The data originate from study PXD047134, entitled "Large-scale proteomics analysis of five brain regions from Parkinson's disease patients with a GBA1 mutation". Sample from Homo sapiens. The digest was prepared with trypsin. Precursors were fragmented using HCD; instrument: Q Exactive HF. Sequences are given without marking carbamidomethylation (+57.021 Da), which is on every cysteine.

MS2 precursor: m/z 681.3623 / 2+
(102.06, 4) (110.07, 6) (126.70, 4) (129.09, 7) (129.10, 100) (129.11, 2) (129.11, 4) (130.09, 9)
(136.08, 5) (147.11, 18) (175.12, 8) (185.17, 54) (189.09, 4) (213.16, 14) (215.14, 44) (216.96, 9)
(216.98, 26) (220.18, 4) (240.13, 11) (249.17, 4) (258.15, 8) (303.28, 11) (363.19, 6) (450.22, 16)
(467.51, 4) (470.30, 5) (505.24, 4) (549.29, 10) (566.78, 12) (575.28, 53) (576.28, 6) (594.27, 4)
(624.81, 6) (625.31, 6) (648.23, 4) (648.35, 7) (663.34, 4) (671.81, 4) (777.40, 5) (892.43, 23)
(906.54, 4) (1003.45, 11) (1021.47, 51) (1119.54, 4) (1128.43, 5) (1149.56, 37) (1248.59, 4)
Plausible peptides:
  LVKEDEVVSSEK - 99%
Modifications: none; Molecular formula: C58H100N14O23; Monoisotopic mass: 1360.7086 Da; Mass error: +1.1 ppm; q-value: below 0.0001; Protein: Reticulon-4 (RTN4, Q9NQC3); Protein positions: 353-364; Measured neutral mass: 1360.710 Da; Residues the ladder does not order: S10-E11
Annotated peaks: 147.11 (y1); 363.19 (y3); 450.22 (y4); 549.29 (y5); 648.35 (y6); 777.40 (y7); 892.43 (y8); 1021.47 (y9); 1149.56 (y10); 575.28 (y10^2); 624.81 (y11^2); 213.16 (b2); 470.30 (b4); 129.10 (y1-H2O); 130.09 (y1-NH3); 258.15 (y2-H2O); 1003.45 (y9-H2O); 566.78 (y10-NH3^2); 185.17 (a2); 102.06 (Imm-E); 625.31 (y11^2+i)